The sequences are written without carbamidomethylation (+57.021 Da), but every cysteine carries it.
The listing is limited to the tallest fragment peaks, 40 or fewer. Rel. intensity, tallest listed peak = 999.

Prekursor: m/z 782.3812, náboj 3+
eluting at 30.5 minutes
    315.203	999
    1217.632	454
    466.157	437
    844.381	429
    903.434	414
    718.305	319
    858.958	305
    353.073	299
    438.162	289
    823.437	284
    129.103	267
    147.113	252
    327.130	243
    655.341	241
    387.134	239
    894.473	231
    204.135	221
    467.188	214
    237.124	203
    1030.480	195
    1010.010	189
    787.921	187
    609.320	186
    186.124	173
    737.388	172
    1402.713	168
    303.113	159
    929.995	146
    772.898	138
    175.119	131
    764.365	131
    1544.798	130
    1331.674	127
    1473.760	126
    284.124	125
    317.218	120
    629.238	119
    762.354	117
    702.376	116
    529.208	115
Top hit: (+43.01)-GPECAAAATAGKPPRPDGPADPAK
Est. probability: 90%
Monoisotopic mass: 2344.1230 Da | Neutral mass: 2344.122 Da | Order not shown by the fragments: G1-E3, A10-K12, P13-D17, G18-D21, P22-A23
Fragment annotation:
mz,ion
147.113,y1 +K
315.203,y3 +PA
655.341,y7
1217.632,y12
609.320,y12^2
737.388,y15^2 +AGK
787.921,y16^2 +T
823.437,y17^2 +A
858.958,y18^2 +A
894.473,y19^2 +A
929.995,y20^2 +A
1010.010,y21^2 +C
327.130,b3 +(+43.01)-GPE
629.238,b6 +CAA
129.103,y1-18
186.124,int. GK
284.124,int. PAD
303.113,int. CAA
387.134,int. PEC
529.208,int. PECAA

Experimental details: Species of origin: Homo sapiens. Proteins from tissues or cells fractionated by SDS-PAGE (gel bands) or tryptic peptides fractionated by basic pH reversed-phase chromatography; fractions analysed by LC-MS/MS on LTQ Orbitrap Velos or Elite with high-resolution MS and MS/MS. Sample details: clinical group: histologically normal; time: adult; material: CD4+ T cells; extract: basic reversed-phase peptide fractionation; method: basic reversed-phase fractionation, LTQ Orbitrap Elite; fraction: 23. Enzyme used for proteolysis: trypsin. Fragmentation used: HCD.